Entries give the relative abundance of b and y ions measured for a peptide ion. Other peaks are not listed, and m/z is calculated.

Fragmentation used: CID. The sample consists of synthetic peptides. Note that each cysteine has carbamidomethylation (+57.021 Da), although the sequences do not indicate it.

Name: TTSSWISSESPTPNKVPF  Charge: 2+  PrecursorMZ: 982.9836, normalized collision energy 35
<pre>
    290.135: 2 <b3+>
    362.207: 12 <y3+>
    377.167: 4 <b4+>
    490.302: 11 <y4+>
    558.290: 6 <y10++>
    563.246: 14 <b5+>
    604.345: 8 <y5+>
    645.322: 7 <y12++>
    676.330: 26 <b6+>
    701.398: 46 <y6+>
    763.362: 23 <b7+>
    802.384: 29 <b15++>
    802.446: 29 <y7+>
    838.420: 50 <y15++>
    850.394: 48 <b8+>
    899.499: 47 <y8+>
    900.444: 87 <b17++>
    932.460: 14 <y17++>
    1066.469: 21 <b10+>
    1115.573: 9 <y10+>
    1163.521: 15 <b11+>
    1202.605: 29 <y11+>
    1264.569: 44 <b12+>
    1289.637: 57 <y12+>
    1402.721: 17 <y13+>
    1475.665: 9 <b14+>
    1588.801: 5 <y14+>
    1603.760: 24 <b15+>
    1675.833: 2 <y15+>
    1702.828: 999 <b16+>
    1762.865: 1 <y16+>
    1799.881: 1 <b17+>
    1863.912: 1 <y17+>
</pre>

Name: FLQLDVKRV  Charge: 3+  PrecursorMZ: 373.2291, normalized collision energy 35
<pre>
    118.086: 1 <y1+>
    201.645: 17 <y3++>
    251.179: 613 <y4++>
    261.160: 144 <b2+>
    274.187: 11 <y2+>
    308.692: 10 <y5++>
    365.235: 86 <y6++>
    389.218: 24 <b3+>
    402.282: 33 <y3+>
    429.264: 999 <y7++>
    485.806: 227 <y8++>
    500.801: 1 <b8++>
    501.351: 7 <y4+>
    502.302: 9 <b4+>
    616.378: 10 <y5+>
    617.329: 102 <b5+>
    716.398: 1 <b6+>
    729.462: 3 <y6+>
    857.520: 1 <y7+>
</pre>

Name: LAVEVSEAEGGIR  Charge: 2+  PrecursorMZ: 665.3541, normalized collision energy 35
<pre>
    284.197: 77 <b3+>
    288.203: 40 <y2+>
    345.224: 67 <y3+>
    402.246: 399 <y4+>
    413.239: 900 <b4+>
    459.238: 15 <y9++>
    512.308: 335 <b5+>
    531.289: 311 <y5+>
    573.293: 267 <y11++>
    599.340: 121 <b6+>
    602.326: 335 <y6+>
    728.383: 122 <b7+>
    731.368: 274 <y7+>
    799.420: 147 <b8+>
    818.400: 999 <y8+>
    917.469: 451 <y9+>
    928.462: 229 <b9+>
    985.484: 61 <b10+>
    1042.505: 56 <b11+>
    1046.511: 295 <y10+>
    1145.580: 108 <y11+>
    1155.589: 119 <b12+>
    1216.617: 4 <y12+>
</pre>

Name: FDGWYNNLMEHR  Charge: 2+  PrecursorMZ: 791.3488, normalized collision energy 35
<pre>
    263.103: 10 <b2+>
    312.178: 142 <y2+>
    320.124: 30 <b3+>
    400.198: 2 <y6++>
    441.220: 106 <y3+>
    457.219: 18 <y7++>
    506.203: 46 <b4+>
    538.751: 78 <y8++>
    572.261: 185 <y4+>
    631.790: 56 <y9++>
    660.301: 999 <y10++>
    669.267: 53 <b5+>
    685.345: 99 <y5+>
    704.293: 11 <b11++>
    717.815: 104 <y11++>
    783.310: 133 <b6+>
    799.388: 125 <y6+>
    897.353: 27 <b7+>
    913.431: 330 <y7+>
    1010.437: 47 <b8+>
    1076.494: 410 <y8+>
    1141.477: 32 <b9+>
    1262.573: 6 <y9+>
    1270.520: 19 <b10+>
    1319.595: 17 <y10+>
    1407.579: 72 <b11+>
    1434.622: 5 <y11+>
</pre>

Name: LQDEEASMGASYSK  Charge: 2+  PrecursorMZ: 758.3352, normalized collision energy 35
<pre>
    234.145: 43 <y2+>
    242.150: 155 <b2+>
    357.177: 163 <b3+>
    372.173: 31 <y7++>
    397.208: 114 <y3+>
    415.689: 13 <y8++>
    451.208: 15 <y9++>
    484.240: 436 <y4+>
    486.219: 114 <b4+>
    555.277: 149 <y5+>
    580.250: 21 <y11++>
    612.299: 704 <y6+>
    615.262: 131 <b5+>
    686.299: 245 <b6+>
    701.793: 205 <y13++>
    743.339: 315 <y7+>
    773.331: 45 <b7+>
    830.371: 737 <y8+>
    901.408: 591 <y9+>
    904.372: 192 <b8+>
    961.393: 51 <b9+>
    1030.451: 370 <y10+>
    1032.430: 175 <b10+>
    1119.462: 67 <b11+>
    1159.494: 235 <y11+>
    1274.521: 999 <y12+>
    1282.526: 49 <b12+>
    1369.558: 38 <b13+>
    1402.579: 6 <y13+>
</pre>

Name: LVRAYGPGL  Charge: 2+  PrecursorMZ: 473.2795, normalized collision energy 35
<pre>
    189.123: 21 <y2+>
    213.160: 130 <b2+>
    220.653: 1 <b4++>
    286.176: 558 <y3+>
    343.198: 711 <y4+>
    367.203: 3 <y7++>
    369.261: 175 <b3+>
    407.732: 558 <b8++>
    416.737: 44 <y8++>
    440.298: 165 <b4+>
    506.261: 126 <y5+>
    577.298: 118 <y6+>
    603.361: 999 <b5+>
    660.383: 871 <b6+>
    733.399: 696 <y7+>
    757.436: 9 <b7+>
    814.457: 316 <b8+>
    832.468: 73 <y8+>
</pre>

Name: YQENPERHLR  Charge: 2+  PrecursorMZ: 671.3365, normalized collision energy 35
<pre>
    288.203: 47 <y2+>
    292.129: 220 <b2+>
    404.233: 57 <y6++>
    421.172: 128 <b3+>
    425.262: 456 <y3+>
    459.209: 7 <b7++>
    461.254: 999 <y7++>
    525.776: 146 <y8++>
    527.739: 82 <b8++>
    535.215: 125 <b4+>
    581.363: 603 <y4+>
    584.281: 196 <b9++>
    589.805: 52 <y9++>
    710.406: 18 <y5+>
    761.310: 204 <b6+>
    807.458: 155 <y6+>
    917.411: 216 <b7+>
    921.501: 12 <y7+>
    1054.470: 162 <b8+>
    1167.554: 552 <b9+>
    1178.603: 25 <y9+>
</pre>

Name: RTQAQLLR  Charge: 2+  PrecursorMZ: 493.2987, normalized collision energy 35
<pre>
    175.119: 733 <y1+>
    229.130: 91 <b4++>
    258.156: 42 <b2+>
    265.176: 5 <y4++>
    288.203: 56 <y2+>
    293.159: 45 <b5++>
    349.701: 76 <b6++>
    364.724: 28 <y6++>
    401.287: 70 <y3+>
    406.243: 49 <b7++>
    415.248: 120 <y7++>
    457.252: 138 <b4+>
    529.346: 65 <y4+>
    585.310: 399 <b5+>
    600.383: 157 <y5+>
    698.394: 630 <b6+>
    728.441: 184 <y6+>
    811.478: 999 <b7+>
    829.489: 498 <y7+>
</pre>